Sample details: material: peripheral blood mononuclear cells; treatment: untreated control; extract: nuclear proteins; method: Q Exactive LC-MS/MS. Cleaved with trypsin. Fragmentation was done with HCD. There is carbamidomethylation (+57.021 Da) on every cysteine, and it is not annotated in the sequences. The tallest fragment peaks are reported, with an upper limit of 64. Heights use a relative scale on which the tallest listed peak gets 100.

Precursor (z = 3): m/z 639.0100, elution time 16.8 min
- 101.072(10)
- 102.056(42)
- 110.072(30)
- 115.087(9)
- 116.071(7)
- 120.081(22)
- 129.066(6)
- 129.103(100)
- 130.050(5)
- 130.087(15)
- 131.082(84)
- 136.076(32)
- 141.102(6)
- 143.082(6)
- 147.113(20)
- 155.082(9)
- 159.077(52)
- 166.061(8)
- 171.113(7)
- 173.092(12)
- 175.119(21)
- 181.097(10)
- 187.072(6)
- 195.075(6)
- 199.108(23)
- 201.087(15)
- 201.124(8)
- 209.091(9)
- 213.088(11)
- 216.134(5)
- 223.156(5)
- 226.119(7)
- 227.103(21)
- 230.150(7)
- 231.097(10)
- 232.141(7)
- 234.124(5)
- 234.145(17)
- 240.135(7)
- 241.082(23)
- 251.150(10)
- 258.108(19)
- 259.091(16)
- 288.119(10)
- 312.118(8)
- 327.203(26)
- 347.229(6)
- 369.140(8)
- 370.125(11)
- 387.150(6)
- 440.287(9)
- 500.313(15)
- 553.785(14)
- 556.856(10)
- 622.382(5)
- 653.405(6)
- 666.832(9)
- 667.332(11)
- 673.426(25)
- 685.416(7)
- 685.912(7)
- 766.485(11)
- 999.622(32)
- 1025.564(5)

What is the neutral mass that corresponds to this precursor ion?
Computed: 1914.008 Da. Method: (m/z − 1.00728) × 3.

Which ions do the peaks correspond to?
147.113 y1; 234.145 y2; 347.229 y3; 673.426 y6; 999.622 y9; 500.313 y9++; 556.856 y10++; 159.077 b2; 288.119 b3; 129.103 y1-H2O; 130.087 y1-NH3; 216.134 y2-H2O; 131.082 a2; 258.108 internal AAD; 327.203 internal PTK; 387.150 internal EAAD; 440.287 internal LPTK; 102.056 Imm-E

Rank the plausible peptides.
1. SAEEEAADLPTKPTKISK, probability 90%

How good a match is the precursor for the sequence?
The calculated m/z equals 639.0055; accordingly, the error equals +7.1 ppm.